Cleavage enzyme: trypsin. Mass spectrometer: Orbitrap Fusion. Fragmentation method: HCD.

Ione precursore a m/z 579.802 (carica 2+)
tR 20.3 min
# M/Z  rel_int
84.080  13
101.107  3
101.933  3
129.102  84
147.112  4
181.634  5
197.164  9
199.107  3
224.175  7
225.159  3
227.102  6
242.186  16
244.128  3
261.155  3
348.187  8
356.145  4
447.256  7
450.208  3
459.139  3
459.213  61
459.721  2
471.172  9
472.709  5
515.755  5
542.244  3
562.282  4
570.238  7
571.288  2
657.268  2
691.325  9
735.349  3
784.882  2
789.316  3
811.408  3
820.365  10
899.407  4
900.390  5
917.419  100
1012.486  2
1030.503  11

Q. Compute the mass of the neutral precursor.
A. The value is 1157.589 Da, the product of (m/z − 1.00728) and 2.

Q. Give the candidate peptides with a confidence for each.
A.
  KLPEEDVSNK (99%)

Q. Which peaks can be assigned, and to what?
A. y8 (917.419) | y1-H2O (129.102) | y8++ (459.213) | b2 (242.186) | imm K-NH3 (84.080) | y9 (1030.503) | y7 (820.365) | y6 (691.325) | internal-PEED (471.172) | y3 (348.187) | b2-H2O (224.175) | internal-PEEDV (570.238) | y4 (447.256) | internal-PE (227.102) | y9++ (515.755) | y8-NH3 (900.390) | internal-PEE (356.145) | y5 (562.282) | y8-H2O (899.407) | y1 (147.112) | y8-H2O++ (450.208) | internal-PE-CO (199.107) | y2-NH3 (244.128) | b2-NH3 (225.159) | a1 (101.107) | y2 (261.155) | internal-PEEDVS (657.268) | b9 (1012.486) | precursor-NH3++ (571.288)

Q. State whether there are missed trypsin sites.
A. The sequence shows 1: after K1.

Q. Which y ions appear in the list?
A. y1, y2, y3, y4, y5, y6, y7, y8 and y9.

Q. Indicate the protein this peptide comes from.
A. AT2G34560 protein (CCP1, B9DGC0), residues 28 to 37.